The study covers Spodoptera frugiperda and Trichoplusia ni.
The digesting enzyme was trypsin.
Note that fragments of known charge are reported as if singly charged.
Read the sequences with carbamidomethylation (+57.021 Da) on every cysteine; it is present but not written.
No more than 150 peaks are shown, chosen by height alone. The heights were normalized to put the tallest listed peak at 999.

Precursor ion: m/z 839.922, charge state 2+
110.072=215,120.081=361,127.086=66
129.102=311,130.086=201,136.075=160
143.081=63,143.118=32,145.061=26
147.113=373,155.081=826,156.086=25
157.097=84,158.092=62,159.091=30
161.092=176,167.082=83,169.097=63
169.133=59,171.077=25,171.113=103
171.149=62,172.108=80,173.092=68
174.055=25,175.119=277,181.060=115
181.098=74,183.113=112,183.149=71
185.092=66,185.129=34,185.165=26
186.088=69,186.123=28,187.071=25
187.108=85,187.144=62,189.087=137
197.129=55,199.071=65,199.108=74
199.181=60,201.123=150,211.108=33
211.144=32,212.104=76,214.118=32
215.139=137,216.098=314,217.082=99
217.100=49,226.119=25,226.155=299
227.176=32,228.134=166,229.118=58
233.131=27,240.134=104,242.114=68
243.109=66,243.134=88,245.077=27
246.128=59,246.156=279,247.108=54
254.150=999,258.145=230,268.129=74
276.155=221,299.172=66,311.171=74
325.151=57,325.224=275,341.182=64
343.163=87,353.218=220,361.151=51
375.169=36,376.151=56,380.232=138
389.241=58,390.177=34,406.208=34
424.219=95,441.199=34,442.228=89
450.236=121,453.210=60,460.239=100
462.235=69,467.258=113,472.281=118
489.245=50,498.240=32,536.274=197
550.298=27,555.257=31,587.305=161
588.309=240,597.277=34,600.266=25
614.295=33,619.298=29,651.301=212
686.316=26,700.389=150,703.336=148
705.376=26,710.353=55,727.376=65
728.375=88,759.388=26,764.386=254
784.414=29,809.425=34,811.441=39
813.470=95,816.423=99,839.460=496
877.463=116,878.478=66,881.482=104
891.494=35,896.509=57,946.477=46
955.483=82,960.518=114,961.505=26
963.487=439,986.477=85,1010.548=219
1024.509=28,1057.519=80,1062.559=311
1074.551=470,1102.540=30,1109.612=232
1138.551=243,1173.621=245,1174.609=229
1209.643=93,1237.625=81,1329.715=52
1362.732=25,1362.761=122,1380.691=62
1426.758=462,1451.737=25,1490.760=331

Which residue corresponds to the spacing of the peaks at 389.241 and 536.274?
The interval measures 147.033 and matches methionine (M) with oxidation, residue mass 147.035.

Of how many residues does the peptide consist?
Its length is 15 residues.

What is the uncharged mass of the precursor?
1677.829 Da [(m/z − 1.00728) × 2].

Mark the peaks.
- 254.150: int(PGV)
- 1074.551: y9-CH4SO
- 1426.758: y13-CH4SO
- 147.113: y1
- 1490.760: y13
- 129.102: y1-H2O
- 764.386: y6
- 1173.621: y10-CH4SO
- 1138.551: y9
- 258.145: a3
- 276.155: y2
- 353.218: int(PGVV)
- 651.301: y5
- 130.086: y1-NH3
- 536.274: y4
- 161.092: a2
- 587.305: y5-CH4SO
- 700.389: y6-CH4SO
- 189.087: b2
- 877.463: y7
- 467.258: int(PGVVN)
- 424.219: b5-H2O
- 813.470: y7-CH4SO
- 442.228: b5
- 343.163: b4
- 1237.625: y10
- 268.129: b3-H2O
- 242.114: int(SPG)
- 341.182: int(SPGV)
- 389.241: y3
- 325.151: b4-H2O
- 376.151: int(LDM[Oxidation])
- 1329.715: y12-CH4SO
- 375.169: int(NM[Oxidation]I)
- 614.295: int(PGVVNM[Oxidation])
- 1024.509: y8
- 171.077: b2-H2O

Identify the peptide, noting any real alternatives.
TSPGVVNM[Oxidation]ILDM[Oxidation]IEK (99%)

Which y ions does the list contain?
y1, y2, y3, y4, y5, y6, y7, y8, y9, y10 and y13.

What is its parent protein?
SFRICE_003790 (SFRICE_003790, A0A2H1VIS5, Spodoptera frugiperda), residues 1219 to 1233 (other genes whose proteins hold it: 2).